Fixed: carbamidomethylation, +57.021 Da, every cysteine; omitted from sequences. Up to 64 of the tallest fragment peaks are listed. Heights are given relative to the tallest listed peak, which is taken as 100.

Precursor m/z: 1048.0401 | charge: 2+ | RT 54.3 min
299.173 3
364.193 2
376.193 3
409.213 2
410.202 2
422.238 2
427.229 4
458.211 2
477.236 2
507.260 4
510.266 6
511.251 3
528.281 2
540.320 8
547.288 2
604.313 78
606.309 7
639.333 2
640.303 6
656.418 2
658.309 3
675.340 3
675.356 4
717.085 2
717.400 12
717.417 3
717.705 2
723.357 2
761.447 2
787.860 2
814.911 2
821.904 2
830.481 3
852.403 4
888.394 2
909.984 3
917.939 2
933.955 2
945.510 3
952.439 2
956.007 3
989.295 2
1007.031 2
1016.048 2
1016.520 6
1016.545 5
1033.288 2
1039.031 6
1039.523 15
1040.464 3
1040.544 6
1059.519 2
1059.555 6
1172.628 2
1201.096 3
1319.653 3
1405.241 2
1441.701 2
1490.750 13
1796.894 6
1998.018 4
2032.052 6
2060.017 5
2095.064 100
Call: QGLQTFTM[Oxidation]INDLIPNM[Oxidation]VK (0.99)
Mods: oxidation on M8 and oxidation on M16
Molecular formula: C91H151N23O29S2
Precursor error: +8.0 ppm
Share of listed intensity explained: 66%
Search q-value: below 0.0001
Precursor neutral mass: 2094.066 Da
Residues whose order the peaks leave open: Q1-L3, N15-K18
Fragment assignments: 507.260 y(4), 604.313 y(5), 717.400 y(6), 830.481 y(7), 945.510 y(8), 1059.555 y(9), 1172.628 y(10), 1319.653 y(11), 1796.894 y(15), 299.173 b(3), 427.229 b(4), 528.281 b(5), 675.340 b(6), 376.193 y(3)-NH3, 409.213 b(4)-H2O, 410.202 b(4)-NH3, 510.266 b(5)-H2O, 511.251 b(5)-NH3, 658.309 b(6)-NH3, 1039.031 parent-H2O^2, 1039.523 parent-NH3^2, 2095.064 parent

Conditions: Sampled organism(s): Chryseobacterium nematophagum. Sample conditions: material: culture supernatant (secreted proteins); time: overnight culture; extract: TCA precipitation. Proteins were digested with trypsin. Mass spectrometer used: timsTOF HT.